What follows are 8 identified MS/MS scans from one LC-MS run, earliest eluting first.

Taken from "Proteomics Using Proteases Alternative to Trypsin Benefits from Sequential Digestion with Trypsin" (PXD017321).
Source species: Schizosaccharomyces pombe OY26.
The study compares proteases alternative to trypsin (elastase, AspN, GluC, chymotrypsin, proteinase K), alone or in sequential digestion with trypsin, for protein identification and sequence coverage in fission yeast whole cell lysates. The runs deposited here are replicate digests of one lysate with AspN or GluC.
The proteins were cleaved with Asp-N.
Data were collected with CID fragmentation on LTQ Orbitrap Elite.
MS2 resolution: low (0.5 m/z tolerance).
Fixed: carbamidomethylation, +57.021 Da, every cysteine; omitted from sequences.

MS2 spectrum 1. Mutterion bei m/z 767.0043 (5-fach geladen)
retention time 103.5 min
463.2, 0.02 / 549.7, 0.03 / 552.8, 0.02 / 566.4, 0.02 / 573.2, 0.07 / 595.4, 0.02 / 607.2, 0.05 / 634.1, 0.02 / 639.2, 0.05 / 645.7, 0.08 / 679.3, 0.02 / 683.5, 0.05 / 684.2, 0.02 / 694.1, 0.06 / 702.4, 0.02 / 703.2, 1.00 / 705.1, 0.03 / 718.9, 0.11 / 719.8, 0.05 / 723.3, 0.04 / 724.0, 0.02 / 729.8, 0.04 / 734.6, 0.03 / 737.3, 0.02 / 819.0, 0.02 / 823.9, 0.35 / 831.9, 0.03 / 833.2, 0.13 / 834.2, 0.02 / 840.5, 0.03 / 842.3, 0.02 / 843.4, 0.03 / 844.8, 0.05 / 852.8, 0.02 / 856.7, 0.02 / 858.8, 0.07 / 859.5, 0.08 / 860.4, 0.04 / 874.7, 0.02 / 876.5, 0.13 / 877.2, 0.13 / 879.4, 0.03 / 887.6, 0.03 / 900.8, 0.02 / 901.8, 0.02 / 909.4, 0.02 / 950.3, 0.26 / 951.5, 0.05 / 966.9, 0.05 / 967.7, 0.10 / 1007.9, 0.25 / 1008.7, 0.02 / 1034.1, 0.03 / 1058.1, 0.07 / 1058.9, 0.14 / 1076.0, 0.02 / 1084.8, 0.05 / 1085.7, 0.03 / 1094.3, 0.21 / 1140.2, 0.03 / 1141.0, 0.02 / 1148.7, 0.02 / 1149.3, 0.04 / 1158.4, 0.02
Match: DTLRRAFTGIGTDIQATDFSEVAYETVLEKVTRK - 0.90
Mods: none | Protein match: Cofilin (cof1, P78929)
Labelled peaks: 703.2 is b13++ | 718.9 is y12++ | 823.9 is b15++ | 833.2 is y14++ | 876.5 is y15++ | 877.2 is b24+++ | 950.3 is y16++ | 1007.9 is y17++

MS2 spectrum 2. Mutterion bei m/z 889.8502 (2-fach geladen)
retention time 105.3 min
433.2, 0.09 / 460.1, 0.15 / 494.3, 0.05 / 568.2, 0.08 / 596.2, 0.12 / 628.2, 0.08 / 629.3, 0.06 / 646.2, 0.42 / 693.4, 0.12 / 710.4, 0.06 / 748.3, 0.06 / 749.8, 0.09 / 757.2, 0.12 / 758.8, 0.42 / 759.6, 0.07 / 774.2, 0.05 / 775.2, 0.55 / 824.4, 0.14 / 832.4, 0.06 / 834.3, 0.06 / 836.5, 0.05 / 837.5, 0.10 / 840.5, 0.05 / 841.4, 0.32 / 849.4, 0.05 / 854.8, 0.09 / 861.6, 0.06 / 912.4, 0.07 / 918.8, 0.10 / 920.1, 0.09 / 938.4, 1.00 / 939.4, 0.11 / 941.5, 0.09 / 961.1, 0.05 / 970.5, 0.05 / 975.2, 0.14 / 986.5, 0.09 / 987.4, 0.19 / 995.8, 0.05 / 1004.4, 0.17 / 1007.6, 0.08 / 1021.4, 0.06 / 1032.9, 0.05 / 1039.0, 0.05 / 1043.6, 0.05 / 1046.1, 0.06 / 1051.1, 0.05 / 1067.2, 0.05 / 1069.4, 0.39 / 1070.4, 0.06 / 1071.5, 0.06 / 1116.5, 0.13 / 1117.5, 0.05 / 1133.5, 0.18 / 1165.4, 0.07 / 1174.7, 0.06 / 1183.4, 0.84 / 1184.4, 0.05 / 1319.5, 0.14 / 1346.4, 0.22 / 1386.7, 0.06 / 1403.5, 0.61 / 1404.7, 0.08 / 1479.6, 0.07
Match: DFLGYNMYEWCGHS - 0.99
Mods: only the fixed ones | Protein match: 1,3-beta-glucanosyltransferase gas2 (gas2, Q9USU5)
Labelled peaks: 433.2 is b4 | 460.1 is y4 | 568.2 is a5 | 596.2 is b5 | 628.2 is y5-H2O | 646.2 is y5 | 693.4 is y11-H2O++ or b6-NH3 | 710.4 is b6 | 749.8 is y12-H2O++ | 757.2 is y6-H2O | 758.8 is y12++ | 775.2 is y6 | 832.4 is y13++ | 837.5 is b13++ | 841.4 is b7 | 938.4 is y7 | 939.4 is y7 M+1 | 986.5 is b8-H2O | 987.4 is b8-NH3 | 1004.4 is b8 | 1069.4 is y8 | 1070.4 is y8 M+1 | 1116.5 is b9-NH3 | 1117.5 is b9-NH3 M+1 | 1133.5 is b9 | 1165.4 is y9-H2O | 1183.4 is y9 | 1184.4 is y9 M+1 | 1319.5 is b10 | 1346.4 is y10 | 1403.5 is y11 | 1404.7 is y11 M+1 | 1479.6 is b11

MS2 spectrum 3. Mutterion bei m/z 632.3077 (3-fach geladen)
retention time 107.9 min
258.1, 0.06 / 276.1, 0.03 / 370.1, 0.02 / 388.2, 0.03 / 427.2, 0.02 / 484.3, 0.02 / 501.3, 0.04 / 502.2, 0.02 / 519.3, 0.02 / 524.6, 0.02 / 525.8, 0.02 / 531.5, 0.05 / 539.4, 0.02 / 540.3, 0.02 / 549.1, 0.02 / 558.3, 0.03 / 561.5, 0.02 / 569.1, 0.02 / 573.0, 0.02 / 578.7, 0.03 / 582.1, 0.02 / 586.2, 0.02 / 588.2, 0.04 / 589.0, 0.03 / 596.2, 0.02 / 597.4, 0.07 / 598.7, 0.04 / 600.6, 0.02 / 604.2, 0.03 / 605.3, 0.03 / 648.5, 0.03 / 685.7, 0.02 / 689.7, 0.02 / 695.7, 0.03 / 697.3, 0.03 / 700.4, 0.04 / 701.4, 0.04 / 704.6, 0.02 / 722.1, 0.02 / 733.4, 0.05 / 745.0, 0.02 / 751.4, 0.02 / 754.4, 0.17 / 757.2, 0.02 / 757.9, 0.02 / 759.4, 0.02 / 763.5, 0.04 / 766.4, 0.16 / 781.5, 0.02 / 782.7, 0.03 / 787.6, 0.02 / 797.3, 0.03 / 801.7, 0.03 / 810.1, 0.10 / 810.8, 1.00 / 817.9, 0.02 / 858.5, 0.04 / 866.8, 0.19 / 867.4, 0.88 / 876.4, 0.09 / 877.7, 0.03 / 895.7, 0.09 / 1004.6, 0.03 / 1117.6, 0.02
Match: DRSEFFTNVSHWIIGS - 0.90
Mods: none | Protein match: Sulfite reductase [NADPH] subunit beta (sir1, Q1K9C2)
Labelled peaks: 258.1 is y3-H2O | 276.1 is y3 | 810.8 is b13++ | 867.4 is b14++ | 895.7 is b15++

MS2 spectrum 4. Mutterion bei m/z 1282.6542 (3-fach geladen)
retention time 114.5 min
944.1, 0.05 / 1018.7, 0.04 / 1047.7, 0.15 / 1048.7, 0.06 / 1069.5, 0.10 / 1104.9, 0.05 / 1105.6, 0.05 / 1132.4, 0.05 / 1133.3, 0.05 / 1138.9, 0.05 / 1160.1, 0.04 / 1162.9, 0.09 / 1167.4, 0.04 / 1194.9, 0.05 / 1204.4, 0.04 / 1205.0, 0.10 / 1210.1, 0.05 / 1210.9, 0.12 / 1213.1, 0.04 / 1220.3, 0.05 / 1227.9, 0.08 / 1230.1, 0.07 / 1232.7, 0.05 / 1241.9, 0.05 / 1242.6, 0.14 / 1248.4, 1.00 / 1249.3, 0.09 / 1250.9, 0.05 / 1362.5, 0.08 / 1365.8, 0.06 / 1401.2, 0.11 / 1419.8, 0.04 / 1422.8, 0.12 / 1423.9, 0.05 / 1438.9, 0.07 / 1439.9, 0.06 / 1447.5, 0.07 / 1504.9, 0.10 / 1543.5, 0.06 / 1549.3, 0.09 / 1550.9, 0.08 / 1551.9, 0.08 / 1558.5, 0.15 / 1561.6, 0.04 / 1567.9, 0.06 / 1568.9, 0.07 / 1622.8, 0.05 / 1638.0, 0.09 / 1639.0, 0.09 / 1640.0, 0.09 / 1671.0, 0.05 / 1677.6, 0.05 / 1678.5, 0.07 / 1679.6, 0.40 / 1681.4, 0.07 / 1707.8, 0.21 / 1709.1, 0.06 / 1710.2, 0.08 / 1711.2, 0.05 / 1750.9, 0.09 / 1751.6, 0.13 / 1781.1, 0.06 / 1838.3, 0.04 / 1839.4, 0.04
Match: DANNAQLLNGLKSVEAAQTQAASGAGGFNPFAKLGSQLS - 0.90
Mods: none | Protein match: Heat shock protein sti1 homolog (sti1, Q9USI5)
Labelled peaks: 1047.7 is y10 | 1048.7 is y10 M+1 | 1069.5 is b21++ or y22++ | 1104.9 is y23++ | 1205.0 is y25++ | 1365.8 is y13 | 1422.8 is y14 | 1423.9 is y14 M+1 | 1438.9 is b14 | 1550.9 is y16 | 1551.9 is y16 M+1 | 1567.9 is b15 | 1568.9 is b15 M+1 | 1638.0 is y17 | 1678.5 is b34++ | 1709.1 is y18 | 1750.9 is b36++

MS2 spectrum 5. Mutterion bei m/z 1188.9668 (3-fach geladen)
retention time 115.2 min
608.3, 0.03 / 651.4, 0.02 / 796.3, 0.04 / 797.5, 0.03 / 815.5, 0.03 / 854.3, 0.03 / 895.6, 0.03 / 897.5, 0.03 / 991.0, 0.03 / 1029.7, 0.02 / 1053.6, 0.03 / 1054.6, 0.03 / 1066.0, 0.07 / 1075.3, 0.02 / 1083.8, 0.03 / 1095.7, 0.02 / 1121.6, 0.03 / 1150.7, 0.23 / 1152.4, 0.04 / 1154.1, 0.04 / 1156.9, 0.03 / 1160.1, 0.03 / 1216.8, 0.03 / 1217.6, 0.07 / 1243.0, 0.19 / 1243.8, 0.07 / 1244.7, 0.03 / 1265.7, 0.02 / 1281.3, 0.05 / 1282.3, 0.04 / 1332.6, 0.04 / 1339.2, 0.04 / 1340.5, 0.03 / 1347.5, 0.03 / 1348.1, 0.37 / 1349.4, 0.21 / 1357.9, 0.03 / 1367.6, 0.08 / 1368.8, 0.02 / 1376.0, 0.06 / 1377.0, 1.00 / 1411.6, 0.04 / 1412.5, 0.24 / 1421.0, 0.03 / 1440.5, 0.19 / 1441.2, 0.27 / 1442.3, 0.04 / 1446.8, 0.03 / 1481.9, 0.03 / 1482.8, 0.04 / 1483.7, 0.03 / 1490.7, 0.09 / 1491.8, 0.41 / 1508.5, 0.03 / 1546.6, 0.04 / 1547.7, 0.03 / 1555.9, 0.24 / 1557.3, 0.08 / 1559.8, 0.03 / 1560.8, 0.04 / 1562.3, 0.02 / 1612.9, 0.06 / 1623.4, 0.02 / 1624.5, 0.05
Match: DLNIETGAGPLGQGIASAVGLAIGKAHSAAVYNKPGF - 0.90
Mods: none | Protein match: Probable transketolase (SPBC2G5.05, Q9URM2)
Labelled peaks: 854.3 is b9-NH3 | 895.6 is y8 | 1029.7 is y21++ | 1243.0 is y26++ | 1348.1 is y28++ | 1421.0 is b31++ | 1440.5 is y31++ | 1446.8 is y14 | 1490.7 is y32++ or b16-NH3 | 1559.8 is y15 | 1612.9 is y16-H2O | 1623.4 is b34++

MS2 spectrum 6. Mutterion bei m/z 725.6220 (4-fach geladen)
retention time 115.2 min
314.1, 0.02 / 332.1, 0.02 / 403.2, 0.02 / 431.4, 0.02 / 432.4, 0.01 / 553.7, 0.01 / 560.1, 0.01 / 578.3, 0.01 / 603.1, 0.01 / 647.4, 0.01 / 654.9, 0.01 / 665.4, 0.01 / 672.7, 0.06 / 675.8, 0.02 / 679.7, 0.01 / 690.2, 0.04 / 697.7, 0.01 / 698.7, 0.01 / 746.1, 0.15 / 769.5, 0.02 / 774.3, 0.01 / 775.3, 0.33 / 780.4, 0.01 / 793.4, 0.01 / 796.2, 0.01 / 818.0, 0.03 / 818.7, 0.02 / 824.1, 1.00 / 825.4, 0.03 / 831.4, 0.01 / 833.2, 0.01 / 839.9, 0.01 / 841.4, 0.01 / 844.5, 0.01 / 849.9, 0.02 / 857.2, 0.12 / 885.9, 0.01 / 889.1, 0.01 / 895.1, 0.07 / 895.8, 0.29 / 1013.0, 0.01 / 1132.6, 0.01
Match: DTDVFSPIFAKIQELTNARPYTGKMG - 0.90
Mods: none | Protein match: Alanine--tRNA ligase (ala1, O13914)
Labelled peaks: 314.1 is b3-H2O | 332.1 is b3 | 431.4 is b4 | 746.1 is y20+++ | 818.0 is y22-H2O+++ | 824.1 is y22+++ | 857.2 is y23+++

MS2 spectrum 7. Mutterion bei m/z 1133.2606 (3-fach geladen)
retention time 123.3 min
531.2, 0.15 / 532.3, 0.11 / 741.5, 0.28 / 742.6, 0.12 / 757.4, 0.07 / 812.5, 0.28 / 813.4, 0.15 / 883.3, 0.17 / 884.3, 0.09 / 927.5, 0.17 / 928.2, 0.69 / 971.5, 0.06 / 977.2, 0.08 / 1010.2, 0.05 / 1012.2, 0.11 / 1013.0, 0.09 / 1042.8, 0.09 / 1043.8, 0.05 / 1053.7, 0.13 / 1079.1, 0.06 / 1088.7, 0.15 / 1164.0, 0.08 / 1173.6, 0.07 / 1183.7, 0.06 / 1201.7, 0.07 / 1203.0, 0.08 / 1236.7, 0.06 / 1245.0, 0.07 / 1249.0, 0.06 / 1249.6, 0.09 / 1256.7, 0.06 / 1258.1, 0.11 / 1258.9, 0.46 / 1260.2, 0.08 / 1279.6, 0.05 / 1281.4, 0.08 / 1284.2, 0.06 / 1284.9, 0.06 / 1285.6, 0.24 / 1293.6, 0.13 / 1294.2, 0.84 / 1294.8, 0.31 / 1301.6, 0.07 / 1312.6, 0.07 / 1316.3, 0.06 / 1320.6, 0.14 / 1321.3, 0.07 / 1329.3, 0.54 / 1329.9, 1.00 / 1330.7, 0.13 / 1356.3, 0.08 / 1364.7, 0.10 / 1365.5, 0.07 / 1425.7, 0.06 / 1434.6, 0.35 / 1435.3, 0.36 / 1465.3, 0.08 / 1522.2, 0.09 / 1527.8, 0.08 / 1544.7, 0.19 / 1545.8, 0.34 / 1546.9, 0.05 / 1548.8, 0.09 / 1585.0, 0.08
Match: DGIATNVAGSVSSGSAGIPKFTVVEGIAAPLPMANV - 0.90
Mods: none | Protein match: 3-isopropylmalate dehydratase (leu2, O14289)
Labelled peaks: 531.2 is y5 | 741.5 is y7 | 812.5 is y8 | 813.4 is y8 M+1 | 883.3 is y9 | 884.3 is y9 M+1 | 927.5 is y18++ | 1053.7 is y11 | 1201.7 is b26++ | 1249.6 is b27-NH3++ or b27-H2O++ | 1256.7 is y26++ | 1258.1 is b27++ | 1284.9 is b28-H2O++ | 1285.6 is b15-H2O | 1293.6 is b28++ | 1364.7 is y29++ | 1434.6 is b31++ | 1527.8 is b18-NH3 | 1544.7 is b18

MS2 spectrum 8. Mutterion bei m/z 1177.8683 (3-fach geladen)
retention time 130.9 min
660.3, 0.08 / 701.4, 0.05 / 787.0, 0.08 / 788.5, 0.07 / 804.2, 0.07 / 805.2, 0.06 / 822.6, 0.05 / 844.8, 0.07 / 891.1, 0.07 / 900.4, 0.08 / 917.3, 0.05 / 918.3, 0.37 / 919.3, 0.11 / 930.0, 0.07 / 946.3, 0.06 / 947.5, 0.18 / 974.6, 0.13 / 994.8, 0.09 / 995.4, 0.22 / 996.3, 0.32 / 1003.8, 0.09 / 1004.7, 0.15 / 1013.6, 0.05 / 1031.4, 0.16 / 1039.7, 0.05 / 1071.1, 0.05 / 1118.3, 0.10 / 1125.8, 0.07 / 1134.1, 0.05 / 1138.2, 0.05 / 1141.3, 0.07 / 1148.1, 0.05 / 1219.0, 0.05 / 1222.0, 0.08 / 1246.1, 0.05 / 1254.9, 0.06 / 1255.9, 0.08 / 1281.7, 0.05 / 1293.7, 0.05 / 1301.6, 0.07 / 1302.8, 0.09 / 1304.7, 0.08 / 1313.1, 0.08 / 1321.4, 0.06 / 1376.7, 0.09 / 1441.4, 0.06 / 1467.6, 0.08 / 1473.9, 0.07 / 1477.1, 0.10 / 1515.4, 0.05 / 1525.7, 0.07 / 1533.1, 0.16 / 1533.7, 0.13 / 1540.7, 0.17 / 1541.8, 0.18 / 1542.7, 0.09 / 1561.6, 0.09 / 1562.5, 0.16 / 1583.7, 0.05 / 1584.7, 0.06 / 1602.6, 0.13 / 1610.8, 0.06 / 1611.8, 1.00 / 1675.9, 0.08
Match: DQEHLCYPETGAIESYLNQEFVQEALGVEY - 0.90
Mods: only the fixed ones | Protein match: Carboxypeptidase Y (cpy1, O13849)
Labelled peaks: 701.4 is b12++ | 822.6 is b14++ | 918.3 is a7 or b23+++ | 946.3 is b7 | 947.5 is b16++ | 995.4 is b17-NH3++ or b17-H2O++ | 1003.8 is b17++ | 1376.7 is b23++ | 1441.4 is b24++ | 1477.1 is b25++ | 1525.7 is y13 | 1533.1 is b26++ | 1561.6 is b27++ | 1675.9 is b29++